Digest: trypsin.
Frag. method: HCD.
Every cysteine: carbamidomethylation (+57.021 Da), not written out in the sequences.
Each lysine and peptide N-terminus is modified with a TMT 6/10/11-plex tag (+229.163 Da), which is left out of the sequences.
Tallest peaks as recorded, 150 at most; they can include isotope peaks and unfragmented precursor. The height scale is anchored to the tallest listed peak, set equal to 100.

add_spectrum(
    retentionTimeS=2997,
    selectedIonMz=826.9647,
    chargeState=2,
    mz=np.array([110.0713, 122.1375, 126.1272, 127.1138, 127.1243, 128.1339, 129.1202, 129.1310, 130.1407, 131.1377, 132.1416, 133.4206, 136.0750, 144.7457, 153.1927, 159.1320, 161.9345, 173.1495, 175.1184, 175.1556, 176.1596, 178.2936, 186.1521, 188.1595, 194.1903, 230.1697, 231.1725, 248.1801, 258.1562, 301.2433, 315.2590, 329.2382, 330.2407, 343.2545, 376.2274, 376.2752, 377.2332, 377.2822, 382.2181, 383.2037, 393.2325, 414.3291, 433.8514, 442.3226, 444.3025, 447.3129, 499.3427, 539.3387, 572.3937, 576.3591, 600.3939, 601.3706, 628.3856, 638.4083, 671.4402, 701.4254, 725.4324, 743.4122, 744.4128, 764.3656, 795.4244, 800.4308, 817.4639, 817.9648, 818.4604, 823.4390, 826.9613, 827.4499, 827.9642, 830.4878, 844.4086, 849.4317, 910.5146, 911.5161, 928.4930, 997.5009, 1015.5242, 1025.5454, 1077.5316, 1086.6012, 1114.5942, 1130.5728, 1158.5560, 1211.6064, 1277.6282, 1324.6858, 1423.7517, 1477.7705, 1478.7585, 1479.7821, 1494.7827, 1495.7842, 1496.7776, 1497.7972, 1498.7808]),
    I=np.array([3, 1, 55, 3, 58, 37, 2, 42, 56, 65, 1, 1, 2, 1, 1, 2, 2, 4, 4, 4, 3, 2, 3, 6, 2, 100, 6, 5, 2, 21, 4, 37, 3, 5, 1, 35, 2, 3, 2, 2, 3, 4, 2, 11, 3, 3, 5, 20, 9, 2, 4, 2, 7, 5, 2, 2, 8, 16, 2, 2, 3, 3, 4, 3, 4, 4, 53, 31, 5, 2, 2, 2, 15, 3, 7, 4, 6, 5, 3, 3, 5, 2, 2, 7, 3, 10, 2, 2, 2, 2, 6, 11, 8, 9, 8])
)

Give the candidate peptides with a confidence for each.
VIGEDGQSVYK
Match confidence: 0.99

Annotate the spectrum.
126.1272 reporter ion, 127.1243 reporter ion, 128.1339 reporter ion, 129.1310 reporter ion, 130.1407 reporter ion, 131.1377 reporter ion, 132.1416 reporter ion isotope, 136.0750 imm(Y), 230.1697 cleaved tag, 231.1725 cleaved tag isotope, 301.2433 a1+, 329.2382 b1+, 330.2407 b1+ isotope, 376.2752 y1+, 377.2822 y1+ isotope, 414.3291 a2+, 442.3226 b2+, 499.3427 b3+, 539.3387 y2+, 600.3939 a4+, 628.3856 b4+, 638.4083 y3+, 725.4324 y4+, 743.4122 b5+, 744.4128 b5+ isotope, 800.4308 b6+, 826.9613 prec++, 910.5146 y6+, 911.5161 y6+ isotope, 928.4930 b7+, 1015.5242 b8+, 1025.5454 y7+, 1086.6012 a9+, 1114.5942 b9+, 1211.6064 y9+, 1324.6858 y10+

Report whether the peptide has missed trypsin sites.
Missed cleavages: none.

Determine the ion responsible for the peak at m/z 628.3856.
m/z 628.3856 is due to b4+, that is, the first 4 residues (VIGE), charge 1+.

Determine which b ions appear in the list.
b1, b2, b3, b4, b5, b6, b7, b8 and b9.

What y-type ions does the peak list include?
y1, y2, y3, y4, y6, y7, y9 and y10.